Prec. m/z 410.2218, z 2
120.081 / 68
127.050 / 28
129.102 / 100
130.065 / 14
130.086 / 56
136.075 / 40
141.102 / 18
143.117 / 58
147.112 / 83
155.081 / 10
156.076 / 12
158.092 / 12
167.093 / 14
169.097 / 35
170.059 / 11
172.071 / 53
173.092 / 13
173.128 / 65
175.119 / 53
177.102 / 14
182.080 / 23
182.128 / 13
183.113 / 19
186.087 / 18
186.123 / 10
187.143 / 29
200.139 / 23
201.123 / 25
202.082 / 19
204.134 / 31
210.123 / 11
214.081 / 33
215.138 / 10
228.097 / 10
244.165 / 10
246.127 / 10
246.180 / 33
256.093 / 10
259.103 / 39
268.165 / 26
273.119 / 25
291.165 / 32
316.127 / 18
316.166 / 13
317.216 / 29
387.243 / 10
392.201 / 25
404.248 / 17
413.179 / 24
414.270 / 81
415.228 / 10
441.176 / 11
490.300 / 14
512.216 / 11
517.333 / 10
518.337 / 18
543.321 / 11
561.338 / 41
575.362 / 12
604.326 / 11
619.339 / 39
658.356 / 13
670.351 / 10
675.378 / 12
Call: (+57.02)-SNFPAVK, 85%
Mods: carbamidomethylation on the N-terminus; Elemental formula: C37H58N10O11; Intensity explained: 36%; Backbone bonds with an ion: 6 of 6; Order not shown by the fragments: none
Ions assigned: y1 at 147.112, y2 at 246.180, y3 at 317.216, y4 at 414.270, y5 at 561.338, y6 at 675.378, b2 at 259.103, y1-H2O at 129.102, y1-NH3 at 130.086, y6-NH3 at 658.356, int(PAV) at 268.165, int(FPA) at 316.166, immonium F at 120.081

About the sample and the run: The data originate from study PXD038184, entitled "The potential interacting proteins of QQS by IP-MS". Taxon: Arabidopsis thaliana. Sample conditions: material: anthers; time: flower stage 12-15; extract: immunoprecipitate. The peptides result from digestion with trypsin. Mass spectrometer LTQ, fragmentation HCD.